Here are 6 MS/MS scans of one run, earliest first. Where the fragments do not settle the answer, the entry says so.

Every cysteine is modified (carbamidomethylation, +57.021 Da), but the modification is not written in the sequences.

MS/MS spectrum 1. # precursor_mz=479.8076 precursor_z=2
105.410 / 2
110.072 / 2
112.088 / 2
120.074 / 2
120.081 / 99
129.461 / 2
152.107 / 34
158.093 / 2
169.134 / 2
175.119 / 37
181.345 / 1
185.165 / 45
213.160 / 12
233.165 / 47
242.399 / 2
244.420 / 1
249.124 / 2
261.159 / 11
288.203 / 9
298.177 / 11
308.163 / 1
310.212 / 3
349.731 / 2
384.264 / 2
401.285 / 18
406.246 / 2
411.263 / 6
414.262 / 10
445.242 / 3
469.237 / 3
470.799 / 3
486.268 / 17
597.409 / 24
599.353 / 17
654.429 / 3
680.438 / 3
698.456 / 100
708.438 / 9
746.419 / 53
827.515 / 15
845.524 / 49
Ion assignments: {"175.119": "y(1)", "288.203": "y(2)", "401.285": "y(3)", "597.409": "y(4)", "698.456": "y(5)", "349.731": "y(5)²⁺", "845.524": "y(6)", "261.159": "b(2)", "158.093": "y(1)-NH3", "384.264": "y(3)-NH3", "827.515": "y(6)-H2O", "414.262": "y(6)-H2O²⁺", "233.165": "a(2)", "470.799": "prec-H2O²⁺", "249.124": "int. FT", "298.177": "int. TK[Crotonyl]", "310.212": "int. K[Crotonyl]I", "411.263": "int. TK[Crotonyl]I", "445.242": "int. FTK[Crotonyl]", "112.088": "immonium R-NH3", "120.081": "immonium F"}
Call: IFTK[Crotonyl]IIR, probability 0.98
Protein's organism: Escherichia coli

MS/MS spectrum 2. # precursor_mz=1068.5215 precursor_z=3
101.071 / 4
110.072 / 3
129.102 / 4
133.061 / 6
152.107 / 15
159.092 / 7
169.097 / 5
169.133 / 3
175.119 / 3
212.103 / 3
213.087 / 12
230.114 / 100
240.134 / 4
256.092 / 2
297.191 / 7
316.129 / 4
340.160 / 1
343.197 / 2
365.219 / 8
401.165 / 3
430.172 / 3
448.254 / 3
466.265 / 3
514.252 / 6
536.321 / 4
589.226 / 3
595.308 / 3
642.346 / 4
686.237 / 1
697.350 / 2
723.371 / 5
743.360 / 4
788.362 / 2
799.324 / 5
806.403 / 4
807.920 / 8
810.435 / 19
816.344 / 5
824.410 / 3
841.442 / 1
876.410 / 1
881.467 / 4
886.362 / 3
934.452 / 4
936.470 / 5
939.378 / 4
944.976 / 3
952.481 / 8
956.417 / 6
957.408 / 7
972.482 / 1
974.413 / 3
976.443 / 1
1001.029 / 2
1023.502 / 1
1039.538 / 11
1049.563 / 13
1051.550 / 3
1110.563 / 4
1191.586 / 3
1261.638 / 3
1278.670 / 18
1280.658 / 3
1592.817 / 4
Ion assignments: {"133.061": "y(1)", "230.114": "y(2)", "343.197": "y(3)", "743.360": "y(7)", "1039.538": "y(10)", "1110.563": "y(11)", "1278.670": "y(13)", "589.226": "b(5)", "816.344": "b(7)", "974.413": "b(9)", "212.103": "y(2)-H2O", "213.087": "y(2)-NH3", "1261.638": "y(13)-NH3", "256.092": "b(3)-H2O", "686.237": "b(6)-NH3", "799.324": "b(7)-NH3", "886.362": "b(8)-NH3", "956.417": "b(9)-H2O", "957.408": "b(9)-NH3", "788.362": "a(7)", "169.097": "int. AP", "240.134": "int. APA", "297.191": "int. PAK", "316.129": "int. EW", "365.219": "int. PAK[Crotonyl]", "401.165": "int. PTSD", "430.172": "int. WEN", "466.265": "int. PAK[Crotonyl]T", "514.252": "int. PTSDI", "536.321": "int. PAAPAK", "595.308": "int. PAK[Crotonyl]TE", "723.371": "int. PAK[Crotonyl]TEQ", "101.071": "immonium Q", "159.092": "immonium W"}
Call: GSEWENLSAPAK[Crotonyl]TEQTQPAAPAKPTSDIPN, probability 0.90
Protein's organism: Escherichia coli

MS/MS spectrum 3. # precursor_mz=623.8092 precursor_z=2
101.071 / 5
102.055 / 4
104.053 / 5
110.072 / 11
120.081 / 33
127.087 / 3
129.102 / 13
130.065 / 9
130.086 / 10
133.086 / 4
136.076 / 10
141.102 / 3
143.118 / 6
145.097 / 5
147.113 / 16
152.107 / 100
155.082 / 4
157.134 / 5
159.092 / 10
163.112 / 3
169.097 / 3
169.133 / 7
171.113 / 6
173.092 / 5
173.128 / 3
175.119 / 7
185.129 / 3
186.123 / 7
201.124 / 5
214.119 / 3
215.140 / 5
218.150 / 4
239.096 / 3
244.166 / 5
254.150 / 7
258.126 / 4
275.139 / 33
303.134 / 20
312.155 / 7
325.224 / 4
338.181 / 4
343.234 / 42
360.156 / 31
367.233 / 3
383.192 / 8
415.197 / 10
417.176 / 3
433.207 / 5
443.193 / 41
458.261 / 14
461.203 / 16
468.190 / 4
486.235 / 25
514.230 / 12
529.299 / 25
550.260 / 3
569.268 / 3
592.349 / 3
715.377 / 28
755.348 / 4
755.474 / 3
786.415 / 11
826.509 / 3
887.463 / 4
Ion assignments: -
Call: no peptide assigned

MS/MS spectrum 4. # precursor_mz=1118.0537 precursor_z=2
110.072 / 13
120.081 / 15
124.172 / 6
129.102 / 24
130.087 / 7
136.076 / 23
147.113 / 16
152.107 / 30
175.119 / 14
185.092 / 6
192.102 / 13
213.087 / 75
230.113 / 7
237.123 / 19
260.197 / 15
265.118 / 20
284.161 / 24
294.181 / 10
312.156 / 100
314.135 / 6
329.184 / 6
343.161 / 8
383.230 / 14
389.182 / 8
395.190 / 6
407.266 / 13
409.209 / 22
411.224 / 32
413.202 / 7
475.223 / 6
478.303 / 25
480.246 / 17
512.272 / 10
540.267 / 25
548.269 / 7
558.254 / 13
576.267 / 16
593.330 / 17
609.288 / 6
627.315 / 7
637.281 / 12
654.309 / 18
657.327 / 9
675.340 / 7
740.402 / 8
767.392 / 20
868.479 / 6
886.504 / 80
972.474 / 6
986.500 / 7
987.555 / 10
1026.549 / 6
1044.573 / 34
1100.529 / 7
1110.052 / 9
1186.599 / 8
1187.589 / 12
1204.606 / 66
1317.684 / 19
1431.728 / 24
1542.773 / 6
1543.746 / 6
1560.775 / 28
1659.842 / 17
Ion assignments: {"147.113": "y(1)", "260.197": "y(2)", "407.266": "y(3)", "478.303": "y(4)", "593.330": "y(5)", "886.504": "y(7)", "987.555": "y(8)", "1044.573": "y(9)", "1204.606": "y(10)", "1317.684": "y(11)", "1431.728": "y(12)", "1560.775": "y(13)", "1659.842": "y(14)", "265.118": "b(2)", "576.267": "b(5)", "675.340": "b(6)", "129.102": "y(1)-H2O", "130.087": "y(1)-NH3", "1186.599": "y(10)-H2O", "1187.589": "y(10)-NH3", "1542.773": "y(13)-H2O", "1543.746": "y(13)-NH3", "558.254": "b(5)-H2O", "657.327": "b(6)-H2O", "237.123": "a(2)", "548.269": "a(5)", "185.092": "int. PD-CO", "213.087": "int. PD", "284.161": "int. K[Crotonyl]D-CO", "294.181": "int. PK[Crotonyl]", "312.156": "int. K[Crotonyl]D", "314.135": "int. TPD", "343.161": "int. VEN", "409.209": "int. PK[Crotonyl]D", "411.224": "int. PDVV", "413.202": "int. TPDV", "480.246": "int. PK[Crotonyl]DA", "540.267": "int. PDVVE", "627.315": "int. PK[Crotonyl]DAF", "654.309": "int. PDVVEN", "740.402": "int. PK[Crotonyl]DAFL", "120.081": "immonium F", "136.076": "immonium Y"}
Call: YTPDVVENICGTPK[Crotonyl]DAFLK, probability 0.99
Protein's organism: Escherichia coli

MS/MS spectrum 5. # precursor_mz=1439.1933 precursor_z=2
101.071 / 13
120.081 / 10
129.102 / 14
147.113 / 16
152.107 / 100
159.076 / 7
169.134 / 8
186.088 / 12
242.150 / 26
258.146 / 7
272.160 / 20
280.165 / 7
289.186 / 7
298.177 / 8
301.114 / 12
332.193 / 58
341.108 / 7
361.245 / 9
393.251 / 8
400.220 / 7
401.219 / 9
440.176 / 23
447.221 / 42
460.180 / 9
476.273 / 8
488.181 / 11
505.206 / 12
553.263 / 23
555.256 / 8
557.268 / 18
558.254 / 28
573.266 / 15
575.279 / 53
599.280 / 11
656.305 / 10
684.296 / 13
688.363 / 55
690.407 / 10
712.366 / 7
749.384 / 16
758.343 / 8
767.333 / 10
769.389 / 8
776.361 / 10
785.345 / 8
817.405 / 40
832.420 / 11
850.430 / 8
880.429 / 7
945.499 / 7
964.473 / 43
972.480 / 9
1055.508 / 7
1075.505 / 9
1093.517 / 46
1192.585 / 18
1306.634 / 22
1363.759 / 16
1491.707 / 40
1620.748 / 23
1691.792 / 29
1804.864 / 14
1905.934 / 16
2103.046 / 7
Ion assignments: -
Call: no confident match

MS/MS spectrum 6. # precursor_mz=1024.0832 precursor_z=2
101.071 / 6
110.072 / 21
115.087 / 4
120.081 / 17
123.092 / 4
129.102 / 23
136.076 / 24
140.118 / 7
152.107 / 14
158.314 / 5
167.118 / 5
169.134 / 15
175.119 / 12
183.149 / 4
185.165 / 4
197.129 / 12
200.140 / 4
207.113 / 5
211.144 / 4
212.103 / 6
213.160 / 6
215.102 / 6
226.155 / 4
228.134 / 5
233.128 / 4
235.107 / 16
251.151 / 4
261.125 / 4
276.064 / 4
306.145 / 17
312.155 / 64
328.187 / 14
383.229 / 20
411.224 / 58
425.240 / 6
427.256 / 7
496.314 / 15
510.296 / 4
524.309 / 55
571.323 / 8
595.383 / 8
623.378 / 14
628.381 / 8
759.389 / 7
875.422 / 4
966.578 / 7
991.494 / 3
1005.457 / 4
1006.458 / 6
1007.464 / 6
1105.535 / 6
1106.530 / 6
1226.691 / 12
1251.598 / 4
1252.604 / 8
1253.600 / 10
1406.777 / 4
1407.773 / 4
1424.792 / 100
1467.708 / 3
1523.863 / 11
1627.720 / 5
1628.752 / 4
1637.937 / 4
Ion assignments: -
Call: unassigned

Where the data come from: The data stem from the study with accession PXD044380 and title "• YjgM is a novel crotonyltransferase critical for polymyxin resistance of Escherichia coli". This sample is of Escherichia coli origin. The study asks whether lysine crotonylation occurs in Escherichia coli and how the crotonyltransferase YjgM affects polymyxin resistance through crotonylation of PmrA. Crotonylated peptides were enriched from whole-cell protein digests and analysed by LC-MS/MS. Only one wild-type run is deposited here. Recorded for this sample: material: whole-cell protein; genotype: wild type; extract: crotonyl-lysine peptide enrichment. Digestion: trypsin. Tandem mass spectra were obtained on Q Exactive by means of HCD fragmentation.